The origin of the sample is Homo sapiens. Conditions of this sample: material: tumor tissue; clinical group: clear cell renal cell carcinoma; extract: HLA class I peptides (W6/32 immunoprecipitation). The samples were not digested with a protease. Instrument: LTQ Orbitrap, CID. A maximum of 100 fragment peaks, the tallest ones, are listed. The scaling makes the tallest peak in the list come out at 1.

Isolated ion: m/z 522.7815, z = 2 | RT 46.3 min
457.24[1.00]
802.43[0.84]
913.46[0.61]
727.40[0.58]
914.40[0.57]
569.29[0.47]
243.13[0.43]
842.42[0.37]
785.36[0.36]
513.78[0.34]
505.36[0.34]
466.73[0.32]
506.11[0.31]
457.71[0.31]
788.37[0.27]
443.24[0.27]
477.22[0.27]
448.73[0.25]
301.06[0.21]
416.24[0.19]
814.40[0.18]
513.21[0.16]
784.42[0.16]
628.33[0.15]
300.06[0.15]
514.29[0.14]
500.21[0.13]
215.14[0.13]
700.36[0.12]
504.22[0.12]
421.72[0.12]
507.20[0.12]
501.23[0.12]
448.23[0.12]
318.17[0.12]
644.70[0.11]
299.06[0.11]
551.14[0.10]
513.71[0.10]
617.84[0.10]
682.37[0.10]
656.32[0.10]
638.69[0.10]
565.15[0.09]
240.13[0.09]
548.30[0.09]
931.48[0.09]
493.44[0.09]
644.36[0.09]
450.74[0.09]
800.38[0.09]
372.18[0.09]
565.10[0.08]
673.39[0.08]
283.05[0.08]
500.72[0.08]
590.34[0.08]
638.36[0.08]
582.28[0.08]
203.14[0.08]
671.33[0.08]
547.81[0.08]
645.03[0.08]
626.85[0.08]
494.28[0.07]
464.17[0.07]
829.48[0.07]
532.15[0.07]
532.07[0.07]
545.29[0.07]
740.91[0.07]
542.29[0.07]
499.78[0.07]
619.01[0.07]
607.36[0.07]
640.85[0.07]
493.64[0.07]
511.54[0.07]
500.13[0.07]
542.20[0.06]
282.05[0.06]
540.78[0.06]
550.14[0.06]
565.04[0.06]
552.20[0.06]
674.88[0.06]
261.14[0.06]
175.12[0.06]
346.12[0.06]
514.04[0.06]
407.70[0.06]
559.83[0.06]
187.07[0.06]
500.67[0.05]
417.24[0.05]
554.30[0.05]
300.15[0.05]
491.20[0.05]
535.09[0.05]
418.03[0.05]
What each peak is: 203.14 (y2 +AL); 318.17 (y3 +D); 417.24 (y4 +V); 545.29 (y6 +GA); 673.39 (y7 +K); 802.43 (y8 +E); 931.48 (y9 +E); 243.13 (b2 +IE); 372.18 (b3 +E); 628.33 (b6 +KGA); 727.40 (b7 +V); 842.42 (b8 +D); 421.72 (b8²⁺); 913.46 (b9 +A); 457.24 (b9²⁺); 300.15 (y3-H2O); 784.42 (y8-H2O); 448.23 (b9-H2O²⁺); 215.14 (a2); 513.78 (prec-H2O²⁺)
Top candidate: IEEKGAVDAL 99%
Chemical formula: C45H77N11O17
Theoretical neutral mass: 1043.5499 Da
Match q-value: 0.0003
Order not fixed by the main ion series: G5-A6
Probable second peptide in the scan: KEPDVSEEL, 2+, precursor 523.26. Ions: 261.14 (y2); 477.22 (y4); 569.29 (b5); 656.32 (b6); 785.36 (b7); 788.37 (y7)